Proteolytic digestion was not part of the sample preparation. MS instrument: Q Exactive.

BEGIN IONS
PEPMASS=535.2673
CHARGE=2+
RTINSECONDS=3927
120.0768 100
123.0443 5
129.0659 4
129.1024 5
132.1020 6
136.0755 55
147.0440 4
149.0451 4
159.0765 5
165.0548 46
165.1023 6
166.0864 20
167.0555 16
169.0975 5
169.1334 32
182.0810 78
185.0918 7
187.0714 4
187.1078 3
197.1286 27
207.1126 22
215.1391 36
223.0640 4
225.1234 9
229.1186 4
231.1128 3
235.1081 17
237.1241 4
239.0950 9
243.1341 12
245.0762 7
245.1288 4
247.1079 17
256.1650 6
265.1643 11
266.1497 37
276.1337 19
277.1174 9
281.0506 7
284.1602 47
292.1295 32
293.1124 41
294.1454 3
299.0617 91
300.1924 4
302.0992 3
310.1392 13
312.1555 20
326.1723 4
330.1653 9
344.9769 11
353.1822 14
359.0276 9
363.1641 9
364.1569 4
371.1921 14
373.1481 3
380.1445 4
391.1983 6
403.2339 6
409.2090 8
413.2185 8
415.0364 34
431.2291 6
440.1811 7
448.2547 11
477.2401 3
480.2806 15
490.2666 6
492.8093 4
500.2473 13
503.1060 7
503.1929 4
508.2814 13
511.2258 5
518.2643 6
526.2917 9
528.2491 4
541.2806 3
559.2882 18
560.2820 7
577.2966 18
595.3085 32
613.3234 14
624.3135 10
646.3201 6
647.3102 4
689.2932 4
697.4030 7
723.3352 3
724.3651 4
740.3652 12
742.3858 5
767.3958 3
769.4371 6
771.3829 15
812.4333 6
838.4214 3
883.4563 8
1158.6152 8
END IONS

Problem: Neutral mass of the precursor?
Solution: 1068.520 Da, found by subtracting 1.00728 from the m/z and multiplying the difference by 2.

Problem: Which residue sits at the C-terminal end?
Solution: Tyrosine [Y].

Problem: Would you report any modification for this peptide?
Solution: Negative.

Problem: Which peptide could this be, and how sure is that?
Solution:
#1 ELSPVSFQY 99%

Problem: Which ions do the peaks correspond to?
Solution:
| m/z | ion |
|---|---|
| 136.0755 | Imm-Y |
| 182.0810 | y1 |
| 215.1391 | a2 |
| 225.1234 | b2-H2O |
| 243.1341 | b2 |
| 266.1497 | internal SPV-H2O |
| 284.1602 | internal SPV |
| 292.1295 | y2-H2O |
| 293.1124 | y2-NH3 |
| 310.1392 | y2 |
| 312.1555 | b3-H2O |
| 330.1653 | b3 |
| 363.1641 | internal SFQ |
| 371.1921 | internal SPVS |
| 409.2090 | b4-H2O |
| 431.2291 | internal PVSF |
| 440.1811 | y3-NH3 |
| 508.2814 | b5-H2O |
| 526.2917 | b5 |
| 559.2882 | internal PVSFQ |
| 595.3085 | b6-H2O |
| 613.3234 | b6 |
| 723.3352 | y6-NH3 |
| 740.3652 | y6 |
| 742.3858 | b7-H2O |